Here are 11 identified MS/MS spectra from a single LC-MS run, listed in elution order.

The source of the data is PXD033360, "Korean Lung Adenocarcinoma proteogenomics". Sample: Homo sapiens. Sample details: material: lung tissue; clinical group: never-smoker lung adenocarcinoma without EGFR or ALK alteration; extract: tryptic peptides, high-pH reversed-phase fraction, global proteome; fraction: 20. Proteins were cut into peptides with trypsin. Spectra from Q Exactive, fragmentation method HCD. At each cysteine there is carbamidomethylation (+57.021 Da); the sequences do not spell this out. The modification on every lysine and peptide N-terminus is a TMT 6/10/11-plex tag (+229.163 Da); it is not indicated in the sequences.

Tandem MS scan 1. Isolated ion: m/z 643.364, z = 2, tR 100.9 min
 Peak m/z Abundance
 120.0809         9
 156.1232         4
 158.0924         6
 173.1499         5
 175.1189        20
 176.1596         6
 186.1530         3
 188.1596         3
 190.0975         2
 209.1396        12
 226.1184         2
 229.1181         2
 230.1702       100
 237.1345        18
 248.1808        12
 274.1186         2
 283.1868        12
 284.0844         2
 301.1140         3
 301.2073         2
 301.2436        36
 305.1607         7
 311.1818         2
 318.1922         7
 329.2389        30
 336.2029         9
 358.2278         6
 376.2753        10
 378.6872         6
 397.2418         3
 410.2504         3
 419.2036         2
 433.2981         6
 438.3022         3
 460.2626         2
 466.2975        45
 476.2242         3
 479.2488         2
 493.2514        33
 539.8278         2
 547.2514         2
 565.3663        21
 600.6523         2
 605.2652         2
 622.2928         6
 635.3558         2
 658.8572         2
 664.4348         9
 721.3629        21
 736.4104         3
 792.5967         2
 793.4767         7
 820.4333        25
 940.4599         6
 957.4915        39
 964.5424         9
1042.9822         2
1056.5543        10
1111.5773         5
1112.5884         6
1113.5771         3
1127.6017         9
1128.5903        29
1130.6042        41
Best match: VHVVEGNFR - near certain
Molecular formula: C55[13C]4H93N16[15N]O15
Calculated mass: 1284.7142 Da
Share of listed intensity explained: 69%
Precursor neutral mass: 1284.713 Da
What each peak is:
- y1, 175.1189
- y4, 493.2514
- y5, 622.2928
- y6, 721.3629
- y7, 820.4333
- y8, 957.4915
- y8 2+, 479.2488
- b1, 329.2389
- b2, 466.2975
- b3, 565.3663
- b4, 664.4348
- b5, 793.4767
- b5 2+, 397.2418
- b7, 964.5424
- y1-NH3, 158.0924
- y2-NH3, 305.1607
- y3-NH3, 419.2036
- y4-NH3, 476.2242
- y5-NH3, 605.2652
- y8-NH3, 940.4599
- a1, 301.2436
- a2, 438.3022
- int(HV-CO), 209.1396
- int(VE), 229.1181
- int(HV), 237.1345
- int(EGN), 301.1140
- int(HVV), 336.2029
- F immonium, 120.0809
- intact tag, 230.1702

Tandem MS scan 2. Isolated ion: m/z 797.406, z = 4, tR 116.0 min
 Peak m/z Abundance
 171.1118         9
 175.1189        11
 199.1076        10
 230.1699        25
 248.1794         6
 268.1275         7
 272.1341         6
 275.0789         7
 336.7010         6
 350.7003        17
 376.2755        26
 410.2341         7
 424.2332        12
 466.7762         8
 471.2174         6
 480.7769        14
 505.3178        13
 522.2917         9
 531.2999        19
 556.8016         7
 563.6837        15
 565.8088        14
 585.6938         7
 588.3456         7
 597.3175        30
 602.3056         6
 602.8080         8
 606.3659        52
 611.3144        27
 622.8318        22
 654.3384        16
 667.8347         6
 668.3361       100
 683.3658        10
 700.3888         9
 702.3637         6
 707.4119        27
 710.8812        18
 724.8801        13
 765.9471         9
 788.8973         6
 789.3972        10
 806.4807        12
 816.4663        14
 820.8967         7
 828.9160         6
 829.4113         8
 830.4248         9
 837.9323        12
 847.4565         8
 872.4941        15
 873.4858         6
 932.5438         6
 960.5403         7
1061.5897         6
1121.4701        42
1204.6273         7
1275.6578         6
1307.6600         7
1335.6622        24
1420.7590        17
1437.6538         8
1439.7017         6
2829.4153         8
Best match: RNAEFLTCNIPTSNASNNM(+15.99)VTTEK - near certain
Molecular formula: C127[13C]8H222N36[15N]2O46S2
Calculated mass: 3185.5851 Da
Share of listed intensity explained: 57%
Precursor neutral mass: 3185.595 Da
What each peak is:
- y1, 376.2755
- y2, 505.3178
- y3, 606.3659
- y4, 707.4119
- y5, 806.4807
- b4, 700.3888
- b4 2+, 350.7003
- b5, 847.4565
- b5 2+, 424.2332
- b6, 960.5403
- b6 2+, 480.7769
- b7, 1061.5897
- b7 2+, 531.2999
- b8 2+, 611.3144
- b9, 1335.6622
- b9 2+, 668.3361
- b10 2+, 724.8801
- y9-CH4SO, 1204.6273
- b4-NH3, 683.3658
- b5-NH3, 830.4248
- b7-H2O 2+, 522.2917
- b8-H2O 2+, 602.3056
- b8-NH3 2+, 602.8080
- a6, 932.5438
- int(PT-CO), 171.1118
- int(PT), 199.1076
- int(CN), 275.0789
- int(PTSNA), 471.2174
- intact tag, 230.1699

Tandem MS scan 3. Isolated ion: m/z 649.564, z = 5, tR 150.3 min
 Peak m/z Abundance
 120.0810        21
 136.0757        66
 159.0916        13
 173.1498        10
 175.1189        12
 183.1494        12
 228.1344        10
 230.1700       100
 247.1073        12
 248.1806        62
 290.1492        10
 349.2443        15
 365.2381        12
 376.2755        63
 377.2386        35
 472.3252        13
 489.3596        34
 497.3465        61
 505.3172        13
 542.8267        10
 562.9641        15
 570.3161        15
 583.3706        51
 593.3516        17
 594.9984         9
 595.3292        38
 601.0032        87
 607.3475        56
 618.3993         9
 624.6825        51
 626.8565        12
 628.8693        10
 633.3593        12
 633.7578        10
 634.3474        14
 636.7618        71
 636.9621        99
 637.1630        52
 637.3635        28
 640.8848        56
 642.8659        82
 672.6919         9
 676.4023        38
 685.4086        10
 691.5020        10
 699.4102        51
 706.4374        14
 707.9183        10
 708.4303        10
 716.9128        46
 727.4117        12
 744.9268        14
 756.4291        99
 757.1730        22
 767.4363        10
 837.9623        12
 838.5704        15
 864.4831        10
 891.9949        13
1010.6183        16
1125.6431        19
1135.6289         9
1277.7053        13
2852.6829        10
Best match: FPNRLNLEAINYM(+15.99)AADGDFKIK - near certain
Molecular formula: C139[13C]12H238N33[15N]3O40S
Calculated mass: 3242.7730 Da
Share of listed intensity explained: 64%
Precursor neutral mass: 3242.784 Da
What each peak is:
- y1, 376.2755
- y2, 489.3596
- y4 2+, 497.3465
- y6 2+, 583.3706
- y7 2+, 640.8848
- y8 2+, 676.4023
- b1, 377.2386
- b7 2+, 542.8267
- b8 2+, 607.3475
- b9 2+, 642.8659
- b10 2+, 699.4102
- b11 2+, 756.4291
- b12 2+, 837.9623
- b4-NH3, 727.4117
- b9-NH3 2+, 634.3474
- a1, 349.2443
- precursor-CH4SO 5+, 636.7618
- int(LN), 228.1344
- int(PNRLN), 595.3292
- F immonium, 120.0810
- Y immonium, 136.0757
- intact tag, 230.1700
- precursor-CH4SO 5+ isotope, 636.9621
- precursor-CH4SO 5+ 2nd isotope, 637.1630
- precursor-CH4SO 5+ 3rd isotope, 637.3635

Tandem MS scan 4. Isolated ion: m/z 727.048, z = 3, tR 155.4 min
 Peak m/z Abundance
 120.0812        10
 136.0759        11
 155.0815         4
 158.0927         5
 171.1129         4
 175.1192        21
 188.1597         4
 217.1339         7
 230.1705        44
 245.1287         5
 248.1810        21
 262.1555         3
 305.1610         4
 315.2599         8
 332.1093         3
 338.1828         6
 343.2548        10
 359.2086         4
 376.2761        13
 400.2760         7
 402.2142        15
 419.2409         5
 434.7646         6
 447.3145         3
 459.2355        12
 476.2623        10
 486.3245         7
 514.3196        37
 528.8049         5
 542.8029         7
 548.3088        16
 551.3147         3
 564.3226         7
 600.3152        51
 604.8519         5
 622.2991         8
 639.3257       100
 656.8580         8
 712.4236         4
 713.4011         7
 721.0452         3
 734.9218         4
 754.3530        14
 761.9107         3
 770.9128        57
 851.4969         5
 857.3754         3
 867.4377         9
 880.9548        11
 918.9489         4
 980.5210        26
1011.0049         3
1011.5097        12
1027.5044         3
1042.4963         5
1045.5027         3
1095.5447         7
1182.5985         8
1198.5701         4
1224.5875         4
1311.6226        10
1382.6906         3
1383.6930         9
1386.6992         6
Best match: LGNPTRSEDLLDYGPFR - near certain
Molecular formula: C94[13C]4H152N25[15N]O30
Calculated mass: 2178.1272 Da
Share of listed intensity explained: 79%
Precursor neutral mass: 2178.122 Da
What each peak is:
- y1, 175.1192
- y3, 419.2409
- y4, 476.2623
- y5, 639.3257
- y6, 754.3530
- y7, 867.4377
- y8, 980.5210
- y9, 1095.5447
- y10, 1224.5875
- y11, 1311.6226
- y16 2+, 918.9489
- b1, 343.2548
- b2, 400.2760
- b3, 514.3196
- b5, 712.4236
- b6 2+, 434.7646
- b8 2+, 542.8029
- b9 2+, 600.3152
- b10 2+, 656.8580
- b11 2+, 713.4011
- b12 2+, 770.9128
- b14 2+, 880.9548
- y1-NH3, 158.0927
- y2-NH3, 305.1610
- y3-NH3, 402.2142
- y4-NH3, 459.2355
- y5-NH3, 622.2991
- b6-NH3, 851.4969
- b9-NH3, 1182.5985
- b12-H2O 2+, 761.9107
- a1, 315.2599
- a3, 486.3245
- precursor-H2O 3+, 721.0452
- int(GP), 155.0815
- int(PF-CO), 217.1339
- int(PF), 245.1287
- int(SED), 332.1093
- F immonium, 120.0812
- Y immonium, 136.0759
- intact tag, 230.1705

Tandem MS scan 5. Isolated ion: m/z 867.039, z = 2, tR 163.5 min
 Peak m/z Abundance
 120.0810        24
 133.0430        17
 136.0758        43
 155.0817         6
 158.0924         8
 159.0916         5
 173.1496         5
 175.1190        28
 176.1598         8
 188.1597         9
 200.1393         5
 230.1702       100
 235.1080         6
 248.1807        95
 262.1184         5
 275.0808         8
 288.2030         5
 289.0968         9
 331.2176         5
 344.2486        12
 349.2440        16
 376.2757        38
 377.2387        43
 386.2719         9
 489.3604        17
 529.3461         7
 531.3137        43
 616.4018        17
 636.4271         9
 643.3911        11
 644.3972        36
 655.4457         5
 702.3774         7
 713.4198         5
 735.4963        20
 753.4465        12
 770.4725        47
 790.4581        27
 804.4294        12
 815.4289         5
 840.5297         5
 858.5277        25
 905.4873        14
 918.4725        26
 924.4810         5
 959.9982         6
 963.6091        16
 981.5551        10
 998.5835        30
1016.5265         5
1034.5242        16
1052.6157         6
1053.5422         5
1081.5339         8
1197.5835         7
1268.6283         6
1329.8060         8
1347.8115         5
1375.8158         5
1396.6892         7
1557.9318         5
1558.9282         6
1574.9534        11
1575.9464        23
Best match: RGVIDLDVFLK - near certain
Molecular formula: C75[13C]8H139N17[15N]2O20
Calculated mass: 1732.0653 Da
Share of listed intensity explained: 40%
Precursor neutral mass: 1732.063 Da
What each peak is:
- y1, 376.2757
- y2, 489.3604
- y3, 636.4271
- y4, 735.4963
- y6, 963.6091
- y10, 1347.8115
- b1, 386.2719
- b4, 655.4457
- b5, 770.4725
- b7, 998.5835
- y7-NH3 2+, 531.3137
- y10-H2O, 1329.8060
- b5-NH3, 753.4465
- b7-NH3, 981.5551
- precursor-NH3 2+, 858.5277
- F immonium, 120.0810
- intact tag, 230.1702

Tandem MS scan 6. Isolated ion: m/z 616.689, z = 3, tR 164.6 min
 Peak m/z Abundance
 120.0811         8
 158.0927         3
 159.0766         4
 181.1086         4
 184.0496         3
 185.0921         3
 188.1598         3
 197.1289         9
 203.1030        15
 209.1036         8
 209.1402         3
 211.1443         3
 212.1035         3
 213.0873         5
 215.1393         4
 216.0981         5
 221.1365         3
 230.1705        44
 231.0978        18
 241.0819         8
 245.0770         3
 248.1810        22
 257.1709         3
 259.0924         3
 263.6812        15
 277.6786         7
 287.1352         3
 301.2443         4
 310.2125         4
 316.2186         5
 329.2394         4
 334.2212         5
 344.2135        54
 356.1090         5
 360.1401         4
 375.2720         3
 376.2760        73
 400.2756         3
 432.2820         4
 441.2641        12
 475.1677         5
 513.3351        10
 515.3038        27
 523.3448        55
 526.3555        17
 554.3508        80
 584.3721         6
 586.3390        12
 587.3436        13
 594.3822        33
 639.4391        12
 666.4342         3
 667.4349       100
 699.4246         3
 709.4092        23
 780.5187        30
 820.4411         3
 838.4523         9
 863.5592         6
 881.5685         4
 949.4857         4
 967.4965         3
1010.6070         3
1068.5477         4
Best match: NPLLITEEDAFK - near certain
Molecular formula: C79[13C]8H140N16[15N]2O25
Calculated mass: 1847.0446 Da
Share of listed intensity explained: 77%
Precursor neutral mass: 1847.045 Da
What each peak is:
- y1, 376.2760
- y2, 523.3448
- y3, 594.3822
- y4, 709.4092
- y5, 838.4523
- y6, 967.4965
- y7, 1068.5477
- b1, 344.2135
- b2, 441.2641
- b3, 554.3508
- b4, 667.4349
- b5, 780.5187
- b6, 881.5685
- b7, 1010.6070
- y5-H2O, 820.4411
- y6-H2O, 949.4857
- b6-H2O, 863.5592
- a1, 316.2186
- a3, 526.3555
- a4, 639.4391
- int(IT-H2O), 197.1289
- int(TE-CO), 203.1030
- int(PL), 211.1443
- int(TE-H2O), 213.0873
- int(IT), 215.1393
- int(TE), 231.0978
- int(EE-H2O), 241.0819
- int(ED), 245.0770
- int(EE), 259.0924
- int(TEE), 360.1401
- int(TEED), 475.1677
- F immonium, 120.0811
- intact tag, 230.1705

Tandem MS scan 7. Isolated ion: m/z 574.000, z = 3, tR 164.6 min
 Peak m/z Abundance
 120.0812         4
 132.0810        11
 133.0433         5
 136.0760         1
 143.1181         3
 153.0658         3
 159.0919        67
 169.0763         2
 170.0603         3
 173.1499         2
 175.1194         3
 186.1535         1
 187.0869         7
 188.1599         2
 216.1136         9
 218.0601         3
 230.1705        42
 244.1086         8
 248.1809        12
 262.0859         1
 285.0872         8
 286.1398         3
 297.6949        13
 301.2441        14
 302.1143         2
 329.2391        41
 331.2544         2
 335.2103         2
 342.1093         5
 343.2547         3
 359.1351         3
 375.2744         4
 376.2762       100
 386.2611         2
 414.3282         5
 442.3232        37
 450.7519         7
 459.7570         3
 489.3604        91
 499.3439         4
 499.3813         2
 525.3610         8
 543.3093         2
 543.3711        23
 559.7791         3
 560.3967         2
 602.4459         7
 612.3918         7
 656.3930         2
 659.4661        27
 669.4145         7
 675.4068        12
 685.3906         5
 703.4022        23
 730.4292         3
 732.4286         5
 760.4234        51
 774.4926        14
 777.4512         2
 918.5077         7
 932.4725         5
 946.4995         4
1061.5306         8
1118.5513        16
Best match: VITCGWDGLIK - near certain
Molecular formula: C73[13C]8H132N16[15N]2O20S
Calculated mass: 1718.9795 Da
Share of listed intensity explained: 82%
Precursor neutral mass: 1718.978 Da
What each peak is:
- y1, 376.2762
- y2, 489.3604
- y3, 602.4459
- y4, 659.4661
- y5, 774.4926
- b1, 329.2391
- b2, 442.3232
- b3, 543.3711
- b4, 703.4022
- b5, 760.4234
- b6, 946.4995
- b7, 1061.5306
- b8, 1118.5513
- b3-H2O, 525.3610
- b4-H2O, 685.3906
- a1, 301.2441
- a2, 414.3282
- a4, 675.4068
- a5, 732.4286
- a6, 918.5077
- int(GW-CO), 216.1136
- int(CG), 218.0601
- int(GW), 244.1086
- int(TC), 262.0859
- int(DGL), 286.1398
- int(WD), 302.1143
- int(GWD), 359.1351
- C(cam) immonium, 133.0433
- W immonium, 159.0919
- intact tag, 230.1705

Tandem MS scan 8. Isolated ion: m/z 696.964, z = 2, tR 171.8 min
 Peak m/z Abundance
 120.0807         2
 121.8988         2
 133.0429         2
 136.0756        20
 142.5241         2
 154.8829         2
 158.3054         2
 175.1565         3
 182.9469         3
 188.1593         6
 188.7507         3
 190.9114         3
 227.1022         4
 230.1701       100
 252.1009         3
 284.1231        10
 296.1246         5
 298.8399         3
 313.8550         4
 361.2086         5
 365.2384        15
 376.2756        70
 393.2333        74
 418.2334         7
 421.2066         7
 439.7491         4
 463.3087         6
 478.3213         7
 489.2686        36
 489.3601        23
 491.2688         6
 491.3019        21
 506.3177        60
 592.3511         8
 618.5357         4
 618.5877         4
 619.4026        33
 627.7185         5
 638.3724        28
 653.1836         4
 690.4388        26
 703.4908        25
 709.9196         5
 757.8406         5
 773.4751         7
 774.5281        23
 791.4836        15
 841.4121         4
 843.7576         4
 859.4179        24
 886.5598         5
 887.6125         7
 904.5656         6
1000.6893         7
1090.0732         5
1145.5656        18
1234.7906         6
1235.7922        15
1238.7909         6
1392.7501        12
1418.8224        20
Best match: YILATLLK - near certain
Molecular formula: C62[13C]8H119N11[15N]2O15
Calculated mass: 1391.9158 Da
Share of listed intensity explained: 61%
Precursor neutral mass: 1391.913 Da
What each peak is:
- y1, 376.2756
- y2, 489.3601
- y4, 703.4908
- y5, 774.5281
- y6, 887.6125
- y7, 1000.6893
- b1, 393.2333
- b2, 506.3177
- b3, 619.4026
- b4, 690.4388
- b5, 791.4836
- b6, 904.5656
- b5-H2O, 773.4751
- b6-H2O, 886.5598
- a1, 365.2384
- a2, 478.3213
- Y immonium, 136.0756
- intact tag, 230.1701

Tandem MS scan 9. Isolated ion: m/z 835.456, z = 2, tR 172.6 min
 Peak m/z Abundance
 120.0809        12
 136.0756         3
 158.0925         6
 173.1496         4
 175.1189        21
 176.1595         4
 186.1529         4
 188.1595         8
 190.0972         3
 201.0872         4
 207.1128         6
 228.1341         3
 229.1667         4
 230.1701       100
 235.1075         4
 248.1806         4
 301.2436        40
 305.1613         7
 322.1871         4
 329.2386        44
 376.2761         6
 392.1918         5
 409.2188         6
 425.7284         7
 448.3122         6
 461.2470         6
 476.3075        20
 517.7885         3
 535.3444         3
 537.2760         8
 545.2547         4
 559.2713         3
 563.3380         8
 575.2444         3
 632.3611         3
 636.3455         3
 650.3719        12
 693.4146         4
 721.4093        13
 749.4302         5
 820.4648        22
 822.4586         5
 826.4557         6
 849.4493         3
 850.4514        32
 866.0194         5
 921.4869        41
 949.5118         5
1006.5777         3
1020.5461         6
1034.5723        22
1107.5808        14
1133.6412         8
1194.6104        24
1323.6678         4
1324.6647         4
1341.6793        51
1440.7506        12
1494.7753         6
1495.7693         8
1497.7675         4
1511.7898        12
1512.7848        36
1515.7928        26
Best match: VFSSAEALVQSFR - near certain
Molecular formula: C73[13C]4H121N18[15N]O22
Calculated mass: 1668.9038 Da
Share of listed intensity explained: 77%
Precursor neutral mass: 1668.897 Da
What each peak is:
- y1, 175.1189
- y2, 322.1871
- y3, 409.2188
- y4, 537.2760
- y5, 636.3455
- y6, 749.4302
- y7, 820.4648
- y8, 949.5118
- y9, 1020.5461
- y10, 1107.5808
- y11, 1194.6104
- y12, 1341.6793
- b1, 329.2386
- b2, 476.3075
- b3, 563.3380
- b4, 650.3719
- b5, 721.4093
- b6, 850.4514
- b7, 921.4869
- b8, 1034.5723
- b9, 1133.6412
- y1-NH3, 158.0925
- y2-NH3, 305.1613
- y3-NH3, 392.1918
- y12-H2O, 1323.6678
- y12-NH3, 1324.6647
- b4-H2O, 632.3611
- a1, 301.2436
- a2, 448.3122
- a3, 535.3444
- a5, 693.4146
- a6, 822.4586
- a8, 1006.5777
- precursor-H2O 2+, 826.4557
- int(AE), 201.0872
- int(FS-CO), 207.1128
- int(VQ), 228.1341
- int(FS), 235.1075
- F immonium, 120.0809
- intact tag, 230.1701

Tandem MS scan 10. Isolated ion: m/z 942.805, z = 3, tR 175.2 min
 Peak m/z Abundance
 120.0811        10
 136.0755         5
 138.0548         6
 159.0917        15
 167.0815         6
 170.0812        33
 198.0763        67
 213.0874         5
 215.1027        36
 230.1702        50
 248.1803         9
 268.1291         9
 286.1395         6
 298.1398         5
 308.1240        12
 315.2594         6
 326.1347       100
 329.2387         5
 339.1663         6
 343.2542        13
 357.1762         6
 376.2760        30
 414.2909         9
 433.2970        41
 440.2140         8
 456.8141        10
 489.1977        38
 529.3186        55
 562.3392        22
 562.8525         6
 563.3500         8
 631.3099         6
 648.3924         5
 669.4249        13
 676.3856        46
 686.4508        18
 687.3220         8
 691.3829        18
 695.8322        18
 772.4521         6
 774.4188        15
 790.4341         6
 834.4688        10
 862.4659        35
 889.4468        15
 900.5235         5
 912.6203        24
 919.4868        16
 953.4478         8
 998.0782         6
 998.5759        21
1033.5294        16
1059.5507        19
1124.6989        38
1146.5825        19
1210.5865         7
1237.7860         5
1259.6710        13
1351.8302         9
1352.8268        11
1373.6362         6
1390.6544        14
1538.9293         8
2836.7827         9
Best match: LADFWGNNNEILSGLDM(+15.99)EEGK - near certain
Molecular formula: C118[13C]8H194N28[15N]2O41S
Calculated mass: 2825.3948 Da
Share of listed intensity explained: 48%
Precursor neutral mass: 2825.393 Da
What each peak is:
- y1, 376.2760
- y2, 433.2970
- y3, 562.3392
- y4, 691.3829
- y6, 953.4478
- y9, 1210.5865
- b1, 343.2542
- b2, 414.2909
- b3, 529.3186
- b4, 676.3856
- b5, 862.4659
- b6, 919.4868
- b7, 1033.5294
- b10, 1390.6544
- y5-CH4SO, 774.4188
- y6-CH4SO, 889.4468
- y8-CH4SO, 1059.5507
- y9-CH4SO, 1146.5825
- y10-CH4SO, 1259.6710
- b10-NH3, 1373.6362
- a1, 315.2594
- a4, 648.3924
- a5, 834.4688
- int(GLD), 286.1395
- int(NEI-H2O), 339.1663
- int(NEI), 357.1762
- F immonium, 120.0811
- W immonium, 159.0917
- intact tag, 230.1702

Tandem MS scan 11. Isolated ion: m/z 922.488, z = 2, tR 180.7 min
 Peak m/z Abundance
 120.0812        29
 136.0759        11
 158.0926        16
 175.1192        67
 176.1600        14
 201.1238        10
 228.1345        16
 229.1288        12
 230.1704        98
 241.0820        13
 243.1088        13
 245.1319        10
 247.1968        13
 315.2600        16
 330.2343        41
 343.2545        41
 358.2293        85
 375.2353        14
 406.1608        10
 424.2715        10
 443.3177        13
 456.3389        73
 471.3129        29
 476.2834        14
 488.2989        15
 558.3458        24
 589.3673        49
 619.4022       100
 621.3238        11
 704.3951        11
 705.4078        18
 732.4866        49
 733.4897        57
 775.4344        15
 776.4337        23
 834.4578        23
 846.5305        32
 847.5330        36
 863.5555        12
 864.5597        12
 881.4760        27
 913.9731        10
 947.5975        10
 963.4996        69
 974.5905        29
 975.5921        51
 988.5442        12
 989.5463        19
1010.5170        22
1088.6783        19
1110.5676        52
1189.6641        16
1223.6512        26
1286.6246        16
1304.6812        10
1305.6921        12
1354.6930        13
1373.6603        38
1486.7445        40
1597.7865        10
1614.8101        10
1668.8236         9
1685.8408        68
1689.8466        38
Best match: QLSFEEFIMLMAR - near certain
Molecular formula: C81[13C]4H135N18[15N]O22S2
Calculated mass: 1842.9575 Da
Share of listed intensity explained: 44%
Precursor neutral mass: 1842.961 Da
What each peak is:
- y1, 175.1192
- y5, 621.3238
- y7, 881.4760
- y8, 1010.5170
- y10, 1286.6246
- y11, 1373.6603
- y12, 1486.7445
- b1, 358.2293
- b2, 471.3129
- b3, 558.3458
- b4, 705.4078
- b5, 834.4578
- b6, 963.4996
- b7, 1110.5676
- b8, 1223.6512
- b9, 1354.6930
- y1-NH3, 158.0926
- y2-NH3, 229.1288
- a1, 330.2343
- a2, 443.3177
- precursor-NH3 2+, 913.9731
- int(FEE), 406.1608
- F immonium, 120.0812
- intact tag, 230.1704